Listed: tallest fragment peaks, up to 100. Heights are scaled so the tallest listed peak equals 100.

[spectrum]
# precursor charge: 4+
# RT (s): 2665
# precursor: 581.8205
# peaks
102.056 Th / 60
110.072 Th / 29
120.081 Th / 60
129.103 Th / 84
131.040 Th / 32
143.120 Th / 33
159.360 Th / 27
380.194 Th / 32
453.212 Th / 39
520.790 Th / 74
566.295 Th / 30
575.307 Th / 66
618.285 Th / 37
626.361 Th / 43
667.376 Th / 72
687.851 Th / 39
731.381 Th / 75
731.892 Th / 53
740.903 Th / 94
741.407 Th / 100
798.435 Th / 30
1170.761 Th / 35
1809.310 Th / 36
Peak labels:
m/z 102.056: imm E
m/z 110.072: imm H
m/z 120.081: imm F
m/z 453.212: internal-SEHV
m/z 520.790: b10²⁺
m/z 618.285: y5
m/z 667.376: b13-H2O²⁺
m/z 731.381: y6
m/z 731.892: b14-H2O²⁺
m/z 740.903: b14²⁺
m/z 741.407: b14²⁺ 13C
Candidate: TGGKPSRWGLPLTELLSEHVF
Confidence in the match: 60%

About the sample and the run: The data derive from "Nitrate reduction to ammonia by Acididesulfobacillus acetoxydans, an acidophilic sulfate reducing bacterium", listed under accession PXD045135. Organism of origin: Acididesulfobacillus acetoxydans. Conditions of this sample: strain: DSM 29876; material: cells; medium: anoxic basal medium with glycerol and yeast extract; time: mid-exponential phase; treatment: sulfate as electron acceptor (20 mM sulfate). Digestion enzyme: trypsin. Fragmentation by HCD; spectra measured on Orbitrap Exploris 480.